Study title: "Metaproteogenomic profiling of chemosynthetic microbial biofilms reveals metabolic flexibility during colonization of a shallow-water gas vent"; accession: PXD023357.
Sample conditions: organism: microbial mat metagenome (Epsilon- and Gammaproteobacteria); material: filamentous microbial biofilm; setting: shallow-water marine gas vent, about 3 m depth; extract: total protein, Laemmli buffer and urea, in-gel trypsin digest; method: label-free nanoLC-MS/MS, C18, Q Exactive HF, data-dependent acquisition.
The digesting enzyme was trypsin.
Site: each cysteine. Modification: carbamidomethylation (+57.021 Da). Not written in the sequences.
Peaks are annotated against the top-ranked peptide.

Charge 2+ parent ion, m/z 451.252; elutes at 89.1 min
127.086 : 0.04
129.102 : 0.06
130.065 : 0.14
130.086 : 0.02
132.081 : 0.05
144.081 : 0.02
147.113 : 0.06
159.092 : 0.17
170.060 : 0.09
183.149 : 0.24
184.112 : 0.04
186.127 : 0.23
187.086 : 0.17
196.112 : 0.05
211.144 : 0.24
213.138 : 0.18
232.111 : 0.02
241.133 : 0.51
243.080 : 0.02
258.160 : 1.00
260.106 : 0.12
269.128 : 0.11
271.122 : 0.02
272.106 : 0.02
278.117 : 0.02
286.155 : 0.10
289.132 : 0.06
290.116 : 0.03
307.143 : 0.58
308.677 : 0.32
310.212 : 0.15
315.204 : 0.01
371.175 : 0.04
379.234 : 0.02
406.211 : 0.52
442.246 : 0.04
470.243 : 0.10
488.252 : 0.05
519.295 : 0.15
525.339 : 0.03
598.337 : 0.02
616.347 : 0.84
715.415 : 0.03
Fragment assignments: y1 +K (147.113) | y2 +C (307.143) | y3 +V (406.211) | y4 +I (519.295) | y5 +P (616.347) | y5(2+) (308.677) | y6 +V (715.415) | b2 +WV (286.155) | y1-H2O (129.102) | y1-NH3 (130.086) | y2-H2O (289.132) | y2-NH3 (290.116) | a2 (258.160) | precursor-H2O(2+) (442.246) | internal-PI-CO (183.149) | internal-PI (211.144) | internal-VC-CO (232.111) | internal-VC (260.106) | internal-VPI (310.212) | internal-PIVC (470.243) | Imm-W (159.092)
Match: WVPIVCK
Chance of being right: 99%
Molecular formula: C43H68N10O9S | Calculated monoisotopic mass: 900.4891 Da | Intensity explained: 72% | Cleavages seen: 6 of 6 | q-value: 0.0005 | Precursor neutral mass: 900.489 Da